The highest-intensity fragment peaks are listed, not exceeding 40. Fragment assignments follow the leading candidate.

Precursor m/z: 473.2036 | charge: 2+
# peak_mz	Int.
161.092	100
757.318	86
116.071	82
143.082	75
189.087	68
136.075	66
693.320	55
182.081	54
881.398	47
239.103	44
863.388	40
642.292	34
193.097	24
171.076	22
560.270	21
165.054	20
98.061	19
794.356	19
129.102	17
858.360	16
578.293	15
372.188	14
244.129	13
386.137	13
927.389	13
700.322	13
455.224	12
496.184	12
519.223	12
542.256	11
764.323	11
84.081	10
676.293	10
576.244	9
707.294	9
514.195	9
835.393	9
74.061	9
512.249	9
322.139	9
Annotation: {"a2": 161.092, "y6": 757.318, "b2": 189.087, "immonium Y": 136.075, "y6-CH4SO": 693.320, "y1": 182.081, "y2": 239.103, "y5": 642.292, "b2-H2O": 171.076, "b5": 560.270, "y7": 858.360, "y5-CH4SO": 578.293, "internal DKQ": 372.188, "internal DK": 244.129, "y3": 386.137, "b7-CH4SO": 700.322, "y4-H2O": 496.184, "internal DKQM[Oxidation]": 519.223, "b5-H2O": 542.256, "b7": 764.323, "immonium K-NH3": 84.081, "y4": 514.195, "immonium T": 74.061, "y3-CH4SO": 322.139}
Possible sequences: {"STDKQM[Oxidation]GY": "secure"}
Modified residues: oxidation on M6
Chemical formula: C38H60N10O16S
Calculated mass: 944.3909 Da
Precursor mass error: +1.8 ppm
Bond coverage: 7 of 7
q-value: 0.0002
Precursor neutral mass: 944.393 Da

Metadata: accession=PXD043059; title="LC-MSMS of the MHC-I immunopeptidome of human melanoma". This one is from Homo sapiens. Experimental condition: extract: MHC class I immunoprecipitated peptides. Proteolytic digestion was not part of the sample preparation. Run on orbitrap.